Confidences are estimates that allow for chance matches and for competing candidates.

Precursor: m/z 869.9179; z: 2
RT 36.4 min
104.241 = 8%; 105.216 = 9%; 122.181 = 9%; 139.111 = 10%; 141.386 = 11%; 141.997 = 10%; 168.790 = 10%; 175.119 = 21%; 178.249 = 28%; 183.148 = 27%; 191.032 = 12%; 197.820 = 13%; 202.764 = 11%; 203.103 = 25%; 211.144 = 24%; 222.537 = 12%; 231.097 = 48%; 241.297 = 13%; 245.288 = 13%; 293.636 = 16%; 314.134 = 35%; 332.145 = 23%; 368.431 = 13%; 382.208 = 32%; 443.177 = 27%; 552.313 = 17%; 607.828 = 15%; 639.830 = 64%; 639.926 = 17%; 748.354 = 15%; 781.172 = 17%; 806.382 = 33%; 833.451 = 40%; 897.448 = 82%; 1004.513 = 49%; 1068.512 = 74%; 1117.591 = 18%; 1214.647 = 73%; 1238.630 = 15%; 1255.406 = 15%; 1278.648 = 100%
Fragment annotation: 175.119 [y1], 552.313 [y4], 897.448 [y7], 1068.512 [y9], 1278.648 [y11], 639.830 [y11^2], 231.097 [b2], 332.145 [b3], 833.451 [y7-CH4SO], 1004.513 [y9-CH4SO], 1117.591 [y10-CH4SO], 1214.647 [y11-CH4SO], 607.828 [y11-CH4SO^2], 314.134 [b3-H2O], 443.177 [b4-H2O], 203.103 [a2], 183.148 [int. PI-CO], 211.144 [int. PI], 382.208 [int. PIGN]
First choice: TETEPIGNPTM[+15.9949]TLYR
Match confidence: 99%
Mods: oxidation on M11 | Calculated mass: 1737.8244 Da | Precursor mass error: -1.8 ppm | Intensity explained: 72% | Stretches of unproven order: T1-E2, P5-I6, G7-N8, P9-M11, T12-Y14

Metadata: Species of origin: Prevotella intermedia ATCC 25611 = DSM 20706. Sample details: strain: ATCC 25611. The digest was prepared with trypsin. Instrument = Orbitrap Fusion Lumos.